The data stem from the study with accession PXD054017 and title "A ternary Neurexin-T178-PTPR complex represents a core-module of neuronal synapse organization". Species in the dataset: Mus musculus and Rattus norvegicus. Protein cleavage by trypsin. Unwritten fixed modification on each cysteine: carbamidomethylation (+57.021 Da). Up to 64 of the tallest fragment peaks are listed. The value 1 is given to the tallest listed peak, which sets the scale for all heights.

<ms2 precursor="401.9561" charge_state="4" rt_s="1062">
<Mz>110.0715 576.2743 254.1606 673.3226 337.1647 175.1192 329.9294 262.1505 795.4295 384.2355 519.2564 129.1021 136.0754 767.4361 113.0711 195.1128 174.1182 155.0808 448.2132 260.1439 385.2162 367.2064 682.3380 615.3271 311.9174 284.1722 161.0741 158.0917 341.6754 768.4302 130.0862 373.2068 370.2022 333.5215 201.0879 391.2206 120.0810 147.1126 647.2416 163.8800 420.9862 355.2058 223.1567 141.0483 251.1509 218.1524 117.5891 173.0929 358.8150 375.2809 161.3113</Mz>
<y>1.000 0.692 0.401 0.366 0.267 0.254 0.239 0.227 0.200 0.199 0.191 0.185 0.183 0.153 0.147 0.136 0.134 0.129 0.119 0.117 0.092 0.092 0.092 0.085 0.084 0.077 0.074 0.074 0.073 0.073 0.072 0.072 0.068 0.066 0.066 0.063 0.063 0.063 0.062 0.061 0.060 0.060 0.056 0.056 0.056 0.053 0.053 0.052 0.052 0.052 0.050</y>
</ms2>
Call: RPHQYLHPGAGESR, 99%
Monoisotopic mass: 1603.7968 Da
Precursor error: -0.9 ppm
Explained intensity: 65%
Cleavages seen: 11 of 13
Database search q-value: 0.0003
Precursor neutral mass: 1603.795 Da
Interpreted peaks: y1 = 175.1192, y2 = 262.1505, y4 = 448.2132, y5 = 519.2564, y6 = 576.2743, y7 = 673.3226, y7++ = 337.1647, b2 = 254.1606, b3 = 391.2206, b4++ = 260.1439, b5 = 682.3380, b5++ = 341.6754, b6 = 795.4295, y1-NH3 = 158.0917, b3-H2O = 373.2068, a6 = 767.4361, int(PG) = 155.0808, int(LH-CO) = 223.1567, int(LH) = 251.1509, H immonium = 110.0715, Y immonium = 136.0754